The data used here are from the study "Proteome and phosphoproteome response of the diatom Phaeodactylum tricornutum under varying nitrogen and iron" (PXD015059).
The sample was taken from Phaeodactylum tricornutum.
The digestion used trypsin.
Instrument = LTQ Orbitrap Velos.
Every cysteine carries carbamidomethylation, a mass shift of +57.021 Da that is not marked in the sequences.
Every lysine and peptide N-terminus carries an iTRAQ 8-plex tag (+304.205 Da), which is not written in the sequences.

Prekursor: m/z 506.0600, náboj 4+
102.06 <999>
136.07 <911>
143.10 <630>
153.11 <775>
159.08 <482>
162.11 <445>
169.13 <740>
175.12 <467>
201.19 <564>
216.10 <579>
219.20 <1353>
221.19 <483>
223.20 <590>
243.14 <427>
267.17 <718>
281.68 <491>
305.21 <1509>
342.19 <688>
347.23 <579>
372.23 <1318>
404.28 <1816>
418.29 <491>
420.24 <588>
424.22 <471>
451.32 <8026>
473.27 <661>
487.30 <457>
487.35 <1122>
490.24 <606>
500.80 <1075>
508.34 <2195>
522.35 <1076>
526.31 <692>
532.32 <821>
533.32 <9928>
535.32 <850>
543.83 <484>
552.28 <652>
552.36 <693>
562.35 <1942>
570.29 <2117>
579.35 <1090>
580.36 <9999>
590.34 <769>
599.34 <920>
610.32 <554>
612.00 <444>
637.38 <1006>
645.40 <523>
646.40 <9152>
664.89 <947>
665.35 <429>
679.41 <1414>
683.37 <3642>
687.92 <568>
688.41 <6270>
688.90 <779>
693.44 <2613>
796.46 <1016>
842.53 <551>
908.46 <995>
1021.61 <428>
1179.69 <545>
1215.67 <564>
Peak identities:
| m/z | ion |
|---|---|
| 451.32 | y1 +K |
| 580.36 | y2 +Q[Deamidated] |
| 693.44 | y3 +I |
| 347.23 | y3++ |
| 1021.61 | y6 +SQL |
| 1179.69 | y8 +GT |
| 590.34 | y8++ |
| 688.41 | y10++ +PV |
| 404.28 | b1 +V |
| 533.32 | b2 +E |
| 646.40 | b3 +I |
| 842.53 | b5 +PV |
| 562.35 | y2-H2O |
| 679.41 | y10-H2O++ |
| 159.08 | internal GT |
| 216.10 | internal SQ |
| 570.29 | internal PVGTSQ |
| 102.06 | immonium E |
| 305.21 | whole tag |
Interpretation: VEIPVGTSQLIQ[Deamidated]K
Est. probability: 0.99
Modified residues: deamidation on Q12
Molecular formula: C77[13C]14H157N21[15N]2O27
Precursor mass error: +3.9 ppm
Explained intensity: 62%
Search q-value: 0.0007
Protein match: ATP-dependent zinc metalloprotease FtsH (ftsH, A0A6B9XNC3)
Species: Phaeodactylum tricornutum
Residues the ladder does not order: P4-V5, G6-T7, S8-L10